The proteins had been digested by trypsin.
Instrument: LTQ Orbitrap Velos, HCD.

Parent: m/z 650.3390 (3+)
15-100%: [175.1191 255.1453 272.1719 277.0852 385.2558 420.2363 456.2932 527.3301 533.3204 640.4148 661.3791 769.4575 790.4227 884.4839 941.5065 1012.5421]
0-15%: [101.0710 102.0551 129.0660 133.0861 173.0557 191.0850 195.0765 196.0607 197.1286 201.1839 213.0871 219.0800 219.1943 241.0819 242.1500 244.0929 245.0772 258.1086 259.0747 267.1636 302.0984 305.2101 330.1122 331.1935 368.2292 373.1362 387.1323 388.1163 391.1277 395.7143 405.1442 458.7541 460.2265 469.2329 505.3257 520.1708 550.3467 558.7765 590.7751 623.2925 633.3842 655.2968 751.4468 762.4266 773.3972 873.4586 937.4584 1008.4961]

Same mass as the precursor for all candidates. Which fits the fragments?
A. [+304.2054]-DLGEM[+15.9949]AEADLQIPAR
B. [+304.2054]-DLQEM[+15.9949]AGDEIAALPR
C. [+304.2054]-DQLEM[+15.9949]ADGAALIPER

B
Count of matched b and y ions: 6 for A, 16 for B and 9 for C.

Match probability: 99%
Peak assignments:
| m/z | ion |
|---|---|
| 101.0710 | imm(Q) |
| 102.0551 | imm(E) |
| 129.0660 | int(AG) |
| 173.0557 | int(GD) |
| 175.1191 | y1 |
| 191.0850 | int(M[+15.9949]A-CO) |
| 219.0800 | int(M[+15.9949]A) |
| 242.1500 | int(LQ) |
| 244.0929 | int(AGD) |
| 245.0772 | int(DE) |
| 255.1453 | y2-NH3 |
| 258.1086 | int(QE) |
| 259.0747 | int(EM[+15.9949]-H2O) |
| 272.1719 | y2 |
| 277.0852 | int(EM[+15.9949]) |
| 302.0984 | int(GDE) |
| 305.2101 | tag ion |
| 368.2292 | y3-NH3 |
| 373.1362 | int(AGDE) |
| 385.2558 | y3 |
| 387.1323 | int(QEM[+15.9949]-H2O) |
| 391.1277 | int(M[+15.9949]AGD) |
| 405.1442 | int(QEM[+15.9949]) |
| 420.2363 | b1 |
| 456.2932 | y4 |
| 505.3257 | a2 |
| 527.3301 | y5 |
| 533.3204 | b2 |
| 633.3842 | a3 |
| 640.4148 | y6 |
| 661.3791 | b3 |
| 751.4468 | y7-H2O |
| 762.4266 | a4 |
| 769.4575 | y7 |
| 773.3972 | b4-NH3 |
| 790.4227 | b4 |
| 873.4586 | b5-CH4SO |
| 884.4839 | y8 |
| 937.4584 | b5 |
| 941.5065 | y9 |
| 1008.4961 | b6 |
| 1012.5421 | y10 |